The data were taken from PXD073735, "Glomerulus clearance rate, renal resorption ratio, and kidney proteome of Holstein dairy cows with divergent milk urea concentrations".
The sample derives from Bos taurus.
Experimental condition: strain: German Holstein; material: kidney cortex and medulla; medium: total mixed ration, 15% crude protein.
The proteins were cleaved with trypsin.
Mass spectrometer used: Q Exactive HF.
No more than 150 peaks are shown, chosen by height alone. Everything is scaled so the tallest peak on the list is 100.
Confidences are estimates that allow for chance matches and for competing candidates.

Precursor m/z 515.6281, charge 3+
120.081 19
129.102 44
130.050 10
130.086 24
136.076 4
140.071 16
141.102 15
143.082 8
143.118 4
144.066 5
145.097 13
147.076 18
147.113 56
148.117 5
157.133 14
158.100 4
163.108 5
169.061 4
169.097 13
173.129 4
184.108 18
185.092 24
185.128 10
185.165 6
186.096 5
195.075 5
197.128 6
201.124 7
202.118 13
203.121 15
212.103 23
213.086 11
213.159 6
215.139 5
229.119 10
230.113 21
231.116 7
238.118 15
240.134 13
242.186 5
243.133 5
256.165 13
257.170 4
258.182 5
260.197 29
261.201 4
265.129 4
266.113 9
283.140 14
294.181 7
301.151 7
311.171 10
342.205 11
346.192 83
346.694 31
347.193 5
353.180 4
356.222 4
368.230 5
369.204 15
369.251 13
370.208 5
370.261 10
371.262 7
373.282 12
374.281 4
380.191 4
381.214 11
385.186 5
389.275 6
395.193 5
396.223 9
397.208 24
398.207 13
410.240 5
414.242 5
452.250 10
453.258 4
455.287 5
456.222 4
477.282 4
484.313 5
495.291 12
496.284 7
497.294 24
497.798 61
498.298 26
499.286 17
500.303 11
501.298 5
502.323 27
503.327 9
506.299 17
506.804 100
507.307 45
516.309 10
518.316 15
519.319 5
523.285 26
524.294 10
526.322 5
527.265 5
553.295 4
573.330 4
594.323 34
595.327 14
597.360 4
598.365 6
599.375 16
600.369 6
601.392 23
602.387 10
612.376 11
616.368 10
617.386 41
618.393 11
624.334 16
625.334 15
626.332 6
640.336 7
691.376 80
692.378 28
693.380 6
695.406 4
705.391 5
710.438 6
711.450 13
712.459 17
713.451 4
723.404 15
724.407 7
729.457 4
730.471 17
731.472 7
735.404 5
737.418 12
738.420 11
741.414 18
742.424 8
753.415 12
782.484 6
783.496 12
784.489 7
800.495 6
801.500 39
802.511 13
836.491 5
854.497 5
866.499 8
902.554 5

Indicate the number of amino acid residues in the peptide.
15 residues.

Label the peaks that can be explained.
y1 +K at 147.11; y2 +F at 294.18; y3 +S at 381.21; y4 +A at 452.25; y5 +A at 523.29; y6 +A at 594.32; y7 +P at 691.38; y7++ at 346.19; b2 +EL at 243.13; b7 at 741.41; b8 +L at 854.50; y1-H2O at 129.10; y1-NH3 at 130.09; b5-H2O at 553.30; b7-H2O at 723.40; b8-H2O at 836.49; a2 at 215.14; internal-AAS-H2O at 212.10; internal-AAS at 230.11; internal-PAA at 240.13; internal-AAAS at 301.15; internal-PAAA at 311.17; immonium F at 120.08; y1 isotope at 148.12; internal-AAS isotope at 231.12; y7++ isotope at 346.69; y7++ 2nd isotope at 347.19; y6 isotope at 595.33; y7 isotope at 692.38; y7 2nd isotope at 693.38; b7-H2O isotope at 724.41; b7 isotope at 742.42

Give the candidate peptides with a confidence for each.
* ELKEALGLPAAASFK (0.99)